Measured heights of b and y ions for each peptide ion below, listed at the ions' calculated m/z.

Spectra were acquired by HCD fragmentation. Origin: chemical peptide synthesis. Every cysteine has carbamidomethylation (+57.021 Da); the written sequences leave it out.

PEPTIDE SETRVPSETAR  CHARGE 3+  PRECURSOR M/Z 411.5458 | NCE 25
picco 175.119 int. 2 <y1>
picco 217.082 int. 11 <b2>
picco 237.619 int. 3 <b4++>
picco 246.156 int. 2 <y2>
picco 287.153 int. 2 <b5++>
picco 330.669 int. 8 <y6++>
picco 335.680 int. 1 <b6++>
picco 347.204 int. 8 <y3>
picco 458.254 int. 4 <y8++>
picco 474.231 int. 6 <b4>
picco 476.246 int. 7 <y4>
picco 508.778 int. 100 <y9++>
picco 563.278 int. 10 <y5>
picco 573.299 int. 22 <b5>
picco 660.331 int. 8 <y6>
picco 757.384 int. 1 <b7>

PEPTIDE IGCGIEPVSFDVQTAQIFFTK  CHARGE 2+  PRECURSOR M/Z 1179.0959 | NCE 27
picco 147.113 int. 4 <y1>
picco 171.113 int. 3 <b2>
picco 248.160 int. 15 <y2>
picco 331.143 int. 26 <b3>
picco 388.165 int. 48 <b4>
picco 395.229 int. 24 <y3>
picco 501.249 int. 36 <b5>
picco 542.297 int. 42 <y4>
picco 630.292 int. 74 <b6>
picco 655.381 int. 15 <y5>
picco 727.344 int. 4 <b7>
picco 766.393 int. 2 <y13++>
picco 783.440 int. 15 <y6>
picco 826.413 int. 34 <b8>
picco 854.477 int. 13 <y7>
picco 864.454 int. 20 <y15++>
picco 913.445 int. 8 <b9>
picco 928.975 int. 9 <y16++>
picco 955.525 int. 18 <y8>
picco 1014.028 int. 2 <y18++>
picco 1060.513 int. 7 <b10>
picco 1083.583 int. 22 <y9>
picco 1094.043 int. 5 <y19++>
picco 1122.554 int. 4 <y20++>
picco 1175.540 int. 4 <b11>
picco 1182.652 int. 15 <y10>
picco 1274.609 int. 4 <b12>
picco 1297.679 int. 23 <y11>
picco 1402.667 int. 3 <b13>
picco 1444.747 int. 20 <y12>
picco 1503.715 int. 1 <b14>
picco 1531.779 int. 46 <y13>
picco 1574.752 int. 1 <b15>
picco 1630.848 int. 5 <y14>
picco 1702.811 int. 2 <b16>
picco 1727.900 int. 100 <y15>
picco 1815.895 int. 3 <b17>
picco 1856.943 int. 22 <y16>

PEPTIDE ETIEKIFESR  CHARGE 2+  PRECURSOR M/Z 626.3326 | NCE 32
picco 175.119 int. 8 <y1>
picco 231.098 int. 25 <b2>
picco 262.151 int. 50 <y2>
picco 326.177 int. 27 <y5++>
picco 344.182 int. 9 <b3>
picco 390.224 int. 13 <y6++>
picco 391.194 int. 13 <y3>
picco 454.745 int. 9 <y7++>
picco 473.224 int. 7 <b4>
picco 511.287 int. 21 <y8++>
picco 538.262 int. 81 <y4>
picco 561.811 int. 22 <y9++>
picco 601.319 int. 3 <b5>
picco 651.346 int. 100 <y5>
picco 714.403 int. 8 <b6>
picco 779.441 int. 76 <y6>
picco 861.472 int. 3 <b7>
picco 908.484 int. 88 <y7>
picco 990.514 int. 3 <b8>
picco 1021.568 int. 28 <y8>
picco 1122.615 int. 2 <y9>

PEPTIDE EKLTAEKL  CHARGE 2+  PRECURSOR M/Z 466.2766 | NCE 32
picco 132.102 int. 22 <y1>
picco 258.145 int. 30 <b2>
picco 260.197 int. 96 <y2>
picco 371.229 int. 63 <b3>
picco 400.729 int. 26 <b7++>
picco 460.277 int. 61 <y4>
picco 543.314 int. 37 <b5>
picco 561.324 int. 100 <y5>
picco 674.408 int. 93 <y6>
picco 800.451 int. 24 <b7>

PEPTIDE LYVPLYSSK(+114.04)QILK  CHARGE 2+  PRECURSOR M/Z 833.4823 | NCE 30
picco 147.113 int. 8 <y1>
picco 260.197 int. 7 <y2>
picco 277.155 int. 100 <b2>
picco 376.223 int. 7 <b3>
picco 473.276 int. 3 <b4>
picco 501.340 int. 3 <y4>
picco 540.806 int. 5 <y8++>
picco 597.348 int. 4 <y9++>
picco 645.874 int. 70 <y10++>
picco 695.409 int. 13 <y11++>
picco 743.477 int. 5 <y5>
picco 830.509 int. 8 <y6>
picco 917.541 int. 29 <y7>
picco 1080.605 int. 39 <y8>
picco 1193.689 int. 11 <y9>
picco 1290.742 int. 69 <y10>
picco 1389.810 int. 4 <y11>

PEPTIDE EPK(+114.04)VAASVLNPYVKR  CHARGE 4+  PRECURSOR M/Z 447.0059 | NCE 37
picco 175.119 int. 19 <y1>
picco 283.176 int. 5 <y4++>
picco 303.214 int. 7 <y2>
picco 331.703 int. 31 <y5++>
picco 388.724 int. 9 <y6++>
picco 402.282 int. 14 <y3>
picco 445.266 int. 6 <y7++>
picco 469.241 int. 4 <b3>
picco 494.801 int. 2 <y8++>
picco 538.317 int. 3 <y9++>
picco 565.346 int. 18 <y4>
picco 573.835 int. 2 <y10++>
picco 662.398 int. 100 <y5>
picco 692.367 int. 1 <b12++>
picco 776.441 int. 40 <y6>
picco 889.525 int. 25 <y7>
picco 988.594 int. 2 <y8>
picco 1075.626 int. 2 <y9>

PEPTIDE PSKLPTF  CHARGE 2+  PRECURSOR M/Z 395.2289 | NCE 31
picco 166.086 int. 62 <y1>
picco 185.092 int. 16 <b2>
picco 262.166 int. 6 <b5++>
picco 267.134 int. 30 <y2>
picco 312.689 int. 11 <b6++>
picco 313.187 int. 26 <b3>
picco 364.187 int. 100 <y3>
picco 426.271 int. 42 <b4>
picco 477.271 int. 10 <y4>
picco 605.366 int. 6 <y5>
picco 692.398 int. 21 <y6>

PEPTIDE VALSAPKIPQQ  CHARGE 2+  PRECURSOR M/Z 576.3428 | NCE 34
picco 147.076 int. 22 <y1>
picco 171.113 int. 55 <b2>
picco 275.135 int. 5 <y2>
picco 284.197 int. 9 <b3>
picco 355.713 int. 7 <y6++>
picco 371.229 int. 4 <b4>
picco 372.188 int. 100 <y3>
picco 391.232 int. 2 <y7++>
picco 442.266 int. 3 <b5>
picco 485.272 int. 8 <y4>
picco 613.367 int. 2 <y5>
picco 667.414 int. 1 <b7>
picco 710.420 int. 26 <y6>
picco 780.498 int. 6 <b8>
picco 781.457 int. 6 <y7>
picco 868.489 int. 8 <y8>
picco 981.573 int. 2 <y9>
picco 1005.609 int. 2 <b10>

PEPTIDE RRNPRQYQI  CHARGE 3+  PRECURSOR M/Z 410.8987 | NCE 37
picco 132.102 int. 31 <y1>
picco 157.108 int. 25 <b2++>
picco 214.130 int. 21 <b3++>
picco 262.656 int. 4 <b4++>
picco 313.210 int. 8 <b2>
picco 340.707 int. 48 <b5++>
picco 404.736 int. 17 <b6++>
picco 427.252 int. 6 <b3>
picco 486.268 int. 100 <b7++>
picco 524.305 int. 8 <b4>
picco 537.794 int. 4 <y8++>
picco 550.297 int. 4 <b8++>
picco 551.282 int. 19 <y4>
picco 804.436 int. 8 <y6>
picco 918.479 int. 4 <y7>